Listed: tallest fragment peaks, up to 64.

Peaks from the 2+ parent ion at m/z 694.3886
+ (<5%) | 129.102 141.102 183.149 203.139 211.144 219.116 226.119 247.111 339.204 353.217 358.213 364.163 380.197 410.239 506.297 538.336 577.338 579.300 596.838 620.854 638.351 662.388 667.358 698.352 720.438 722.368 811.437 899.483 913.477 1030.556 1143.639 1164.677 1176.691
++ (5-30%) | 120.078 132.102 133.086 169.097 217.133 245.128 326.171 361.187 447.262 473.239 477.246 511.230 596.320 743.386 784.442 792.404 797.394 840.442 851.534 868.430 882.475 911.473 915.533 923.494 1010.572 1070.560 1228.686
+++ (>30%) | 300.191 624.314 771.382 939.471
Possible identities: {"FPLDPQLAKM[Oxidation]VI": 0.99}
Formula: C65H106N14O17S
Calculated monoisotopic mass: 1386.7581 Da
Explained intensity: 26%
Backbone bonds with an ion: 10 of 11
Observed mass: 1386.763 Da
Interpreted peaks:
132.102: y1
217.133: a2
245.128: b2
326.171: internal PLD
339.204: internal PQL
358.213: b3
410.239: internal PQLA
473.239: b4
506.297: y4
538.336: internal PQLAK
577.338: y5
579.300: b10++
620.854: y11++
662.388: precursor-CH4SO++
698.352: b6
811.437: b7
851.534: y8-CH4SO
882.475: b8
915.533: y8
1010.572: b9
1030.556: y9
1143.639: y10

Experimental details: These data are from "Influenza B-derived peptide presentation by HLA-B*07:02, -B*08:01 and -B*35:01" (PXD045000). The sample was sourced from Homo sapiens. Experimental condition: strain: C1R.B*35:01; material: B-lymphoblastoid cells; genotype: transfected with HLA-B*35:01; treatment: uninfected; extract: HLA class I peptides immunopurified with W6/32 antibody; fraction: pool 7. Which protease was used? None; the peptides were measured undigested. Which instrument? Q Exactive.